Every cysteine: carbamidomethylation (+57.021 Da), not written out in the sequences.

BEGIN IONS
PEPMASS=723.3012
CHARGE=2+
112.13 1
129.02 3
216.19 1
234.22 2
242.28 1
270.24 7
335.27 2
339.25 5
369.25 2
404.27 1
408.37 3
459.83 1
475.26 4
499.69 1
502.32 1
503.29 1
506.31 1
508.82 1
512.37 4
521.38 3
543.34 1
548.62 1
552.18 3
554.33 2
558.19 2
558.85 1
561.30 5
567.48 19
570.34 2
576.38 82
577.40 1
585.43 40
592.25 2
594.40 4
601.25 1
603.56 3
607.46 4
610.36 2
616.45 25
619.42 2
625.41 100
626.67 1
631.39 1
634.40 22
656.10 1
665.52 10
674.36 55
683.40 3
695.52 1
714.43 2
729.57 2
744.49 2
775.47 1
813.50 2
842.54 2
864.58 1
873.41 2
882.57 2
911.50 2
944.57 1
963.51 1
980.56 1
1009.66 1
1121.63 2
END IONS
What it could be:
1. RLS[Phospho]S[Phospho]LRAS[Phospho]TSK, favoured
2. RLS[Phospho]S[Phospho]LRAST[Phospho]SK, outside chance
3. RLS[Phospho]S[Phospho]LRASTS[Phospho]K, outside chance
Protein: Small ribosomal subunit protein eS6 (RPS6, P62753)
Species: Homo sapiens
Identified fragments (best match):
* 270.24 = b2
* 339.25 = b3-H3PO4
* 475.26 = y5-H3PO4
* 506.31 = b4-H3PO4
* 576.38 = a4
* 619.42 = b5-H3PO4
* 631.39 = y6-H3PO4
* 674.36 = precursor-H3PO4^2+
* 714.43 = precursor-H2O^2+
* 744.49 = y7-H3PO4
* 775.47 = b6-H3PO4
* 873.41 = b6
* 911.50 = y8-H3PO4

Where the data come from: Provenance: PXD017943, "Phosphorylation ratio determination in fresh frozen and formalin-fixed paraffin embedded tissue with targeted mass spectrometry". organism=Homo sapiens. Conditions of this sample: material: fresh frozen brain tissue; clinical group: glioblastoma multiforme. Note that the instrument was Orbitrap Fusion Lumos. Expect fragment mass errors of up to 0.5 m/z.